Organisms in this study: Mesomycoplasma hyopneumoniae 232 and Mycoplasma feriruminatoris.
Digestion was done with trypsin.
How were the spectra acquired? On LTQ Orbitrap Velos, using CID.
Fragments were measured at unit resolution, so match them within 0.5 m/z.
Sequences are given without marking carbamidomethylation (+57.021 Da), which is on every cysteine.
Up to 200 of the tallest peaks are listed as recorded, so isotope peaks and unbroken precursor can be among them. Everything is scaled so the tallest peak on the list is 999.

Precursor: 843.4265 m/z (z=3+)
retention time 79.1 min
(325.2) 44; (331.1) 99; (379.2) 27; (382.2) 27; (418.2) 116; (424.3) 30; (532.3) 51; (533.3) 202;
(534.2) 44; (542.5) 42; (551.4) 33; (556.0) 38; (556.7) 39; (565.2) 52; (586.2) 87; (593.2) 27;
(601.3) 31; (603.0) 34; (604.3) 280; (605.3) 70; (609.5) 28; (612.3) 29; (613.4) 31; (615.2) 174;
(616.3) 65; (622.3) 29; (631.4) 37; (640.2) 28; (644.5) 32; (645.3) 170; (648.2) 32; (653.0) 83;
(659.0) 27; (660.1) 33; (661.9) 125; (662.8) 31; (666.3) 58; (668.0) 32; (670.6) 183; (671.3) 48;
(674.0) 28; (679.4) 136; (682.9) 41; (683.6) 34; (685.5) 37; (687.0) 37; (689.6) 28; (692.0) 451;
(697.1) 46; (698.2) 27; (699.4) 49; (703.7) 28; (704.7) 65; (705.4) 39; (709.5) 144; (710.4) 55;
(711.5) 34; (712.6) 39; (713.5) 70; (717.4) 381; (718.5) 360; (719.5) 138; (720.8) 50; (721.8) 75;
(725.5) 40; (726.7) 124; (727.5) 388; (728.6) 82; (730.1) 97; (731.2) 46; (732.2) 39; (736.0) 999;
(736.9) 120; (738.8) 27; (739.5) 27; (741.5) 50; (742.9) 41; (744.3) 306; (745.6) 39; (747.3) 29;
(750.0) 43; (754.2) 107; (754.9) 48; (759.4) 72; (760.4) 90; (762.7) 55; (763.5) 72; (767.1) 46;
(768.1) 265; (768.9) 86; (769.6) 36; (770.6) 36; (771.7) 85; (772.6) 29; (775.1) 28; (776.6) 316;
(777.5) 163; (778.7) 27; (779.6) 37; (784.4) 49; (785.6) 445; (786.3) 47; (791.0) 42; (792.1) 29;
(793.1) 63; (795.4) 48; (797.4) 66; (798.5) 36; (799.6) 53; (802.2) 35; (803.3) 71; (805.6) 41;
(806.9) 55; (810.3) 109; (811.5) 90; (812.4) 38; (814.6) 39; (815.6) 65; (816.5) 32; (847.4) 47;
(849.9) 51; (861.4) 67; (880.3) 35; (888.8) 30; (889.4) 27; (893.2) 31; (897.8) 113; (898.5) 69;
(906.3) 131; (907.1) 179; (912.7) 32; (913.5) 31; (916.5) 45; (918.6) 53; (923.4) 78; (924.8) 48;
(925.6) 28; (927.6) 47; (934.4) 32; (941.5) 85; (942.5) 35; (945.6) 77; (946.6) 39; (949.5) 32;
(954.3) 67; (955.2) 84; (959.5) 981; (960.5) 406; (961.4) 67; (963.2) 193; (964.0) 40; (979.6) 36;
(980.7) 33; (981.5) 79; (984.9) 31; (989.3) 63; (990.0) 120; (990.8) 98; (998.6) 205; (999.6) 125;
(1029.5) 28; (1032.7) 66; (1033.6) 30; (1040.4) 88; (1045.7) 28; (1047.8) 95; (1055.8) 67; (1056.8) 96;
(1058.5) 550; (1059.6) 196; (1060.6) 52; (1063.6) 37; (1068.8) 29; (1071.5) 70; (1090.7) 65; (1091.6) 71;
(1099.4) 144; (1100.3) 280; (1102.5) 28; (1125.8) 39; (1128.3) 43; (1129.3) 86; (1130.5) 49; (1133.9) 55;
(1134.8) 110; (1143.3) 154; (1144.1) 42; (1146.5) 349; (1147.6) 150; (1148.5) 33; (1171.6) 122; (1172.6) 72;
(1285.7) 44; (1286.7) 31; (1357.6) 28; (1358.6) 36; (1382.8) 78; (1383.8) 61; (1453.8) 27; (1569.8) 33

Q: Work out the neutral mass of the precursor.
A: Subtract 1.00728 from the m/z and multiply the result by 3: 2527.258 Da.

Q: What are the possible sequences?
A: TTLAHSSYGNNPNLVLEIADSSPK (99%)

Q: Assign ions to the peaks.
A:
y3: 331.1
y4: 418.2
y5: 533.3
y5 isotope: 534.2
y6-H2O or y11^2: 586.2
y6: 604.3
y6 isotope: 605.3
b13^2: 679.4
y13^2: 692.0
y7: 717.4
b14^2: 736.0
b15^2: 785.6
b8: 861.4
y9-H2O: 941.5
y9-H2O isotope: 942.5
y9: 959.5
y9 isotope: 960.5
b18^2: 963.2
b19-NH3^2 or b19-H2O^2: 990.0
b19^2: 998.6
y10: 1058.5
y10 isotope: 1059.6
b22^2: 1143.3
b11: 1146.5
b11 isotope: 1147.6
y11: 1171.6
y11 isotope: 1172.6
y12: 1285.7
y12 isotope: 1286.7
b13: 1357.6
y13: 1382.8
y13 isotope: 1383.8
b15: 1569.8